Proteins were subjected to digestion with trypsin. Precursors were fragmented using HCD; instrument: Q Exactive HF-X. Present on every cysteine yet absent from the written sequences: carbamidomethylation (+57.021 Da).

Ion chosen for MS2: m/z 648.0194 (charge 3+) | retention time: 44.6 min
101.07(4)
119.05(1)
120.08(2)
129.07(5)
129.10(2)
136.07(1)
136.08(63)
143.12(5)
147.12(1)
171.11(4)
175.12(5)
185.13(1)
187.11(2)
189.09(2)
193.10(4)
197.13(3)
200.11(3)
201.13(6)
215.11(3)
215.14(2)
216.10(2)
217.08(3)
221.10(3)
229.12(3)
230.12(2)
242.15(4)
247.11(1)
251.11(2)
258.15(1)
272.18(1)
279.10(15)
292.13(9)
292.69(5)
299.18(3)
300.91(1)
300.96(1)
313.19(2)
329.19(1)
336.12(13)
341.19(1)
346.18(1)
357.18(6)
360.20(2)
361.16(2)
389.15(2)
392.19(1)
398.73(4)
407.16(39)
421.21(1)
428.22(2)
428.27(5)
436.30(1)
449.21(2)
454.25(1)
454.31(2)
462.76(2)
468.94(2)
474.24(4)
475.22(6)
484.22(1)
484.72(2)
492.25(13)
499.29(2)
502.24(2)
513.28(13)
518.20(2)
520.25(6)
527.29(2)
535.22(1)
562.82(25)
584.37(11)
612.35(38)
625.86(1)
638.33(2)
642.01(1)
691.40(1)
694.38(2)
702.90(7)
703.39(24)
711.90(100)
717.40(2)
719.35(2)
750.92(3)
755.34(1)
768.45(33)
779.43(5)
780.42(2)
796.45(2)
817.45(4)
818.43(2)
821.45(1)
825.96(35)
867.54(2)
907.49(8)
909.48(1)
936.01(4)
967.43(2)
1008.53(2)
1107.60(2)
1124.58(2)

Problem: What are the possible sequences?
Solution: {"AGYDIQAVVTQPDRPVGR": 0.99}

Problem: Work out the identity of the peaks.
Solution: y1 = 175.12, y4 = 428.27, y5 = 584.37, y5^2+ = 292.69, y7 = 796.45, y7^2+ = 398.73, y8^2+ = 462.76, y9^2+ = 513.28, y10^2+ = 562.82, y11^2+ = 612.35, y13^2+ = 711.90, y14^2+ = 768.45, y15^2+ = 825.96, y16^2+ = 907.49, y17^2+ = 936.01, b2 = 129.07, b3 = 292.13, b4 = 407.16, b5 = 520.25, b7 = 719.35, y7-17 = 779.43, y8-17^2+ = 454.25, y9-17 = 1008.53, y10-17 = 1107.60, y13-18^2+ = 702.90, y13-17^2+ = 703.39, y15-17^2+ = 817.45, b4-18 = 389.15, b5-18 = 502.24, a2 = 101.07, a5 = 492.25, precursor-18^3+ = 642.01, int(AV-28) = 143.12, int(AV) = 171.11, int(GY-28) = 193.10, int(PV) = 197.13, int(QA) = 200.11, int(VT) = 201.13, int(GY) = 221.10, int(DI) = 229.12, int(TQ) = 230.12, int(IQ) = 242.15, int(YD-28) = 251.11, int(YD) = 279.10, int(QAV) = 299.18, int(IQA) = 313.19, int(VTQ) = 329.19, int(GYD) = 336.12, int(DIQ) = 357.18, int(YDI) = 392.19, int(DIQA) = 428.22, int(GYDI) = 449.21, Y immonium = 136.08

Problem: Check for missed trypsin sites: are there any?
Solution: No, none.